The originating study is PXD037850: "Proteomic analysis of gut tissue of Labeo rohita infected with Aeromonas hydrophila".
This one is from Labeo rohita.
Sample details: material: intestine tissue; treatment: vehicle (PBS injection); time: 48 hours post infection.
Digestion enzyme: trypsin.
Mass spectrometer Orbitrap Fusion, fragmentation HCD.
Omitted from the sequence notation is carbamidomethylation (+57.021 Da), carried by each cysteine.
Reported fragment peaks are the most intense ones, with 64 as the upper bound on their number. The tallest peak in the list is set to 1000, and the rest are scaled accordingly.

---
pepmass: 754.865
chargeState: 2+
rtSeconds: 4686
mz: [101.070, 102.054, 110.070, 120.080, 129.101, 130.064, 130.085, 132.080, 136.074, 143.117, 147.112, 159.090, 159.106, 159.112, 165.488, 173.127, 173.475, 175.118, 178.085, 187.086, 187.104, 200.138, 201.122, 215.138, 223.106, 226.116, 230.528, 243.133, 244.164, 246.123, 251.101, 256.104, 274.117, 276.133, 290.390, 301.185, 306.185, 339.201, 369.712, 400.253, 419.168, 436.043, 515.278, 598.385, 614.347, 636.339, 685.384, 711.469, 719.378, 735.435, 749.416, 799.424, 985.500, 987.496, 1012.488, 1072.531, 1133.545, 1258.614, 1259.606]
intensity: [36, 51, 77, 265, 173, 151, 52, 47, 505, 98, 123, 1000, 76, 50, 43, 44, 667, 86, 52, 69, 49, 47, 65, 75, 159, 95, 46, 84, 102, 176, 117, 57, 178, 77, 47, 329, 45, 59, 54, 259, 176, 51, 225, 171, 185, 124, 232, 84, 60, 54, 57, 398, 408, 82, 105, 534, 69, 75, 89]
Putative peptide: YSWSWNAVDVGPK (prob. 99%)
PTMs: none | Calculated monoisotopic mass: 1507.7096 Da | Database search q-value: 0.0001 | Protein: Alpha-L-fucosidase (ROHU_015258, A0A498NQ43) | Location: 133-145 | Order taken from the database: Y1-S2
Labelled peaks:
Imm-W 159.090
y(10) 1072.531
Imm-Y 136.074
y(9) 985.500
y(8) 799.424
y(3) 301.185
y(4) 400.253
y(7) 685.384
y(5) 515.278
y(6) 614.347
SW internal 274.117
SW-28 internal 246.123
b(3)-18 419.168
y(1)-18 129.101
a(2) 223.106
y(1) 147.112
b(2) 251.101
y(2) 244.164
y(11) 1258.614
SW-18 internal 256.104
y(1)-17 130.085